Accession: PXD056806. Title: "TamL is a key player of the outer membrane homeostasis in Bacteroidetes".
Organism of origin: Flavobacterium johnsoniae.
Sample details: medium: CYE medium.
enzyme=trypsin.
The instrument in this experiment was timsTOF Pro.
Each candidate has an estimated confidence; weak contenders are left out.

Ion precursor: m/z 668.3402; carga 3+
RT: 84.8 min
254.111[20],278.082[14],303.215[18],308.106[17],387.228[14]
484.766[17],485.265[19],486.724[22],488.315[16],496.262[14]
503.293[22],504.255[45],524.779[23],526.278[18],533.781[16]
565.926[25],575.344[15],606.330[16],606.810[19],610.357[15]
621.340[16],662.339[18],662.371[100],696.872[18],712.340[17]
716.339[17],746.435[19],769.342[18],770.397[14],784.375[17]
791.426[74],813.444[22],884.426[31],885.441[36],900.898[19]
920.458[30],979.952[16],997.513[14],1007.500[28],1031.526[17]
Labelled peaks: y4 (488.315) | y5 +S (575.344) | y6 +S (662.371) | y7 +E (791.426) | y8 +E (920.458) | y9 +S (1007.500) | y9²⁺ (504.255) | b13²⁺ (606.810) | precursor-H2O³⁺ (662.339)
Putative IDs:
  TFHVGGVAGGISEESSIVTR (prob. 90%)
Explained intensity: 37% | Organism: Flavobacterium johnsoniae | Measured neutral mass: 2001.999 Da